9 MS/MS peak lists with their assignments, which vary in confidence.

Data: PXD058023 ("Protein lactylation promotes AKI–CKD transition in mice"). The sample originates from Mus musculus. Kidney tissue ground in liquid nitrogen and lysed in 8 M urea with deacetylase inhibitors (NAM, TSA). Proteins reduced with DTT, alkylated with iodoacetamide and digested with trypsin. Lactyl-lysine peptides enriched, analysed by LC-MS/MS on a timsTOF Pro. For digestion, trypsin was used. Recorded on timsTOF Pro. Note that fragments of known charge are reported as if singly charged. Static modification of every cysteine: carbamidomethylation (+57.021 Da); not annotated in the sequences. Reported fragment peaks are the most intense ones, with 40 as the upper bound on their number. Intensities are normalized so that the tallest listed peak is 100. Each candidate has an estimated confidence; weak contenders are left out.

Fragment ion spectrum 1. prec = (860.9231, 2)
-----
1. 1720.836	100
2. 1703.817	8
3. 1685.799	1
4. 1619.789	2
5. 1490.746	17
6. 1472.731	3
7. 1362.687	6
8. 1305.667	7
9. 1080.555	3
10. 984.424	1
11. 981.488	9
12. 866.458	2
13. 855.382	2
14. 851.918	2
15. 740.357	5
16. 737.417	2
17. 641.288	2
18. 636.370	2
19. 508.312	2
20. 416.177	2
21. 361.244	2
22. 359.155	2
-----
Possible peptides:
#1 TEQGPQVDETQFK[hydroxyisobutyryl]K (90%)
Modified residues: hydroxyisobutyrylation on K13; Protein match: Aldehyde dehydrogenase, mitochondrial (Aldh2, P47738); Residues: 358-371
Fragment ions: b3 (359.155); y2 (361.244); b4 (416.177); y3 (508.312); y4 (636.370); b6 (641.288); y5 (737.417); b7 (740.357); precursor-H2O^2 (851.918); b8 (855.382); y6 (866.458); y7 (981.488); b9 (984.424); y8 (1080.555); y10 (1305.667); y11 (1362.687); y12-H2O (1472.731); y12 (1490.746); y13 (1619.789); precursor (1720.836)

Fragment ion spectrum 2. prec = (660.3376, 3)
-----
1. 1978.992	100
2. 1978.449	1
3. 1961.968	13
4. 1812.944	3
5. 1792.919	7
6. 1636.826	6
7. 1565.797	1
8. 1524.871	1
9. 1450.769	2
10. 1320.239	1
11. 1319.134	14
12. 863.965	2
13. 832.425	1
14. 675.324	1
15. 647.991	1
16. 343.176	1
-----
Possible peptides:
#1 WGVADK[hydroxyisobutyryl]TFRPPYYHR (25%)
#2 none of these (75%)
Fragment ions: b3 (343.176); y6 (832.425); y10 (1450.769); y11 (1565.797); y12 (1636.826); y14 (1792.919); precursor (1978.992)

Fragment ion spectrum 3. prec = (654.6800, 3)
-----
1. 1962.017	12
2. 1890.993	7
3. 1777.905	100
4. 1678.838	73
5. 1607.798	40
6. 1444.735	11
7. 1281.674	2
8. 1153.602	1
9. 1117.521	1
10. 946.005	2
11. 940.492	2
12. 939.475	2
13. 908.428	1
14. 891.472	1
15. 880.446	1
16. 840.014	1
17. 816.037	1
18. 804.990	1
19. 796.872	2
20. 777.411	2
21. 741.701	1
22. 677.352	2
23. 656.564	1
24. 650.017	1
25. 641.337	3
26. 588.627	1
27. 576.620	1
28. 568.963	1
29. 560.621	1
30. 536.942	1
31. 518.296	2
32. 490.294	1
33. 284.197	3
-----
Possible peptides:
#1 ALVAYYQK[hydroxyisobutyryl]YVDEASKK (90%)
Modified residues: hydroxyisobutyrylation on K8; Protein match: Small ribosomal subunit protein uS9 (Rps16, P14131); Residues: 91-106
Fragment ions: b3 (284.197); b5 (518.296); y10^2 (641.337); y6 (677.352); y14-H2O^2 (880.446); y8 (939.475); y15^2 (946.005); y9 (1153.602); y10 (1281.674); y11 (1444.735); y12 (1607.798); y13 (1678.838); y14 (1777.905); y15 (1890.993); precursor (1962.017)

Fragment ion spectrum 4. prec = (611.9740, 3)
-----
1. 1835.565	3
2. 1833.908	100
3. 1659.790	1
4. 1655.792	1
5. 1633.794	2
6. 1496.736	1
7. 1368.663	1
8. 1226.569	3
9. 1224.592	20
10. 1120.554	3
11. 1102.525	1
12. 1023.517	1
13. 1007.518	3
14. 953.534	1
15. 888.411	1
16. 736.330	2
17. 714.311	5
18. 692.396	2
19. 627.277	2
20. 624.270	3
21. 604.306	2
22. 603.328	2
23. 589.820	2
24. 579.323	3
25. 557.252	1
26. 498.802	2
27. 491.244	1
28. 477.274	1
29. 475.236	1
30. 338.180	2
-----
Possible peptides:
#1 K[Lactyl]HQLLEADISAHEDR (40%)
#2 none of these (60%)
Fragment ions: b2 (338.180); b4 (579.323); b10^2 (604.306); y5 (627.277); b5 (692.396); y6 (714.311); b8 (1007.518); y12 (1368.663); y13 (1496.736); y14 (1633.794); b14 (1659.790); precursor (1833.908)

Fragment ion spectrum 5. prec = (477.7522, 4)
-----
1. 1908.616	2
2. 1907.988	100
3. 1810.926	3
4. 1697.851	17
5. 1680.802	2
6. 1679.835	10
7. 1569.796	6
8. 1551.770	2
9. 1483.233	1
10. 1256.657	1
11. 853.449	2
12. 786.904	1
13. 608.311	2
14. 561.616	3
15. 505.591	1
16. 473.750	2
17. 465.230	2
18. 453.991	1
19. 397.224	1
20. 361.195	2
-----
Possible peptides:
#1 PIQGQQK[Lactyl]KPFGEHWR (20%)
#2 PIQGQQKK[Lactyl]PFGEHWR (20%)
#3 none of these (60%)
Localization is not certain.
Fragment ions under the best match: y2 (361.195); y9 (1256.657); y12-H2O (1551.770); y12 (1569.796); y13-H2O (1679.835); y13-NH3 (1680.802); y13 (1697.851); y14 (1810.926); precursor (1907.988)

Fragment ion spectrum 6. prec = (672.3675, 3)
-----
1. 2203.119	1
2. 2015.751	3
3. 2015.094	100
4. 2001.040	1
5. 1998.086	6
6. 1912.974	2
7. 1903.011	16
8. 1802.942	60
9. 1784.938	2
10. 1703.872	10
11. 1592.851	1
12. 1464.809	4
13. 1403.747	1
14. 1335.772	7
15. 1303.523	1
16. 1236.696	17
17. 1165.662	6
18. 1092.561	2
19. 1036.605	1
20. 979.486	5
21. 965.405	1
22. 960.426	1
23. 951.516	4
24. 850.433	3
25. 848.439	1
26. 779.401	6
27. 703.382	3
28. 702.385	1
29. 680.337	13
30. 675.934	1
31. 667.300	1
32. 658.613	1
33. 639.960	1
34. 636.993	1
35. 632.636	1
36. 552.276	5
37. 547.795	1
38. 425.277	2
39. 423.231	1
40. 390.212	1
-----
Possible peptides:
#1 IVVYHPK[hydroxyisobutyryl]IEAVQEFTR (90%)
Modified residues: hydroxyisobutyrylation on K7; Protein match: DENN domain-containing protein 10 (Dennd10, Q9D8N2); Residues: 183-198
Fragment ions: y6^2 (390.212); y3 (423.231); PK[hydroxyisobutyryl]I internal (425.277); y4 (552.276); y5 (680.337); y11^2 (702.385); y6 (779.401); y7 (850.433); y15^2 (951.516); y8 (979.486); b8 (1036.605); y9 (1092.561); b9 (1165.662); b10 (1236.696); b11 (1335.772); y11 (1403.747); b13 (1592.851); y13 (1703.872); y14-H2O (1784.938); y14 (1802.942); precursor (2015.094)

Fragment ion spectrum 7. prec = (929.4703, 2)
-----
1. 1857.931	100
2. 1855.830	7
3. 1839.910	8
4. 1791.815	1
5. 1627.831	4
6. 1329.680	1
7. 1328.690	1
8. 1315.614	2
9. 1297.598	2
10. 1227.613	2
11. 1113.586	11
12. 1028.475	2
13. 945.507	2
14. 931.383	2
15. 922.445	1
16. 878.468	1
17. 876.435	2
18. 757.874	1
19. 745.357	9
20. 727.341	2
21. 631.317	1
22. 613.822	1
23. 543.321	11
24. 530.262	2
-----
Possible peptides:
#1 VMLGETNPADSK[Lactyl]PGTIR (85%)
#2 none of these (15%)
Modified residues: lactylation on K12
Fragment ions: b5 (530.262); y5 (543.321); b6 (631.317); b7-H2O (727.341); b7 (745.357); y14^2 (757.874); y8 (945.507); b10 (1028.475); y10 (1113.586); y11 (1227.613); b12-H2O (1297.598); b12 (1315.614); y12 (1328.690); y15 (1627.831); precursor (1857.931)

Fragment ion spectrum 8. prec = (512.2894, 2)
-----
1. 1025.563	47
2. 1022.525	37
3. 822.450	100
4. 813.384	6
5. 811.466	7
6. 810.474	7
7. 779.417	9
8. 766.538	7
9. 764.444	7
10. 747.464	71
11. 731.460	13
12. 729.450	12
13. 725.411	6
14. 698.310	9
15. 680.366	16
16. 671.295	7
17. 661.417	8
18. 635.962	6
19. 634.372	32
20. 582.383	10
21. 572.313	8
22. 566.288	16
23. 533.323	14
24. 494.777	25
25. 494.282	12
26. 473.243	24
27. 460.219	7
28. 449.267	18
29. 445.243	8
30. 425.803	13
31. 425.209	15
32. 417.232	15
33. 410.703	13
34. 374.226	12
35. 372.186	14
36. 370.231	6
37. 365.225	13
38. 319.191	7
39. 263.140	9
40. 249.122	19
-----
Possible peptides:
#1 EFLTK[hydroxyisobutyryl]TAK (35%)
#2 none of these (65%)
Fragment ions: a2 (249.122); y6-H2O^2 (365.225); b3-H2O (372.186); TK[hydroxyisobutyryl]T internal (417.232); b4-H2O (473.243); y4 (533.323); y5 (634.372); y6-H2O (729.450); y6 (747.464)

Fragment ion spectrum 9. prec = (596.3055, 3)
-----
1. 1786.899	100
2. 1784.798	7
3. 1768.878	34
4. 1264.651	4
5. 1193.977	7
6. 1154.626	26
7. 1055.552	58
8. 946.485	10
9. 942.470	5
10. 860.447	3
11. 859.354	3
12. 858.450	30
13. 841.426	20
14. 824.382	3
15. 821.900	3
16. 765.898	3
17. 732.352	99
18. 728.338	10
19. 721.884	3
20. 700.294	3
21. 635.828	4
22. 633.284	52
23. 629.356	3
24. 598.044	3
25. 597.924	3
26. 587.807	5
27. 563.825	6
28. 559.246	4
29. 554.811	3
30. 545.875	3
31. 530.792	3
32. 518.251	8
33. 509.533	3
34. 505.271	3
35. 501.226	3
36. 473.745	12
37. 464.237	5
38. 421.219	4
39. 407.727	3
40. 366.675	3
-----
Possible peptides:
#1 FIHQSDLK[hydroxyisobutyryl]VDENQK (40%)
#2 none of these (60%)
Fragment ions: y6^2 (366.675); b7^2 (421.219); y7^2 (473.745); y4-NH3 (501.226); y4 (518.251); y9^2 (587.807); y5 (633.284); b6 (728.338); y6 (732.352); b7-NH3 (824.382); b7 (841.426); y7 (946.485); b8 (1055.552); b9 (1154.626); precursor (1786.899)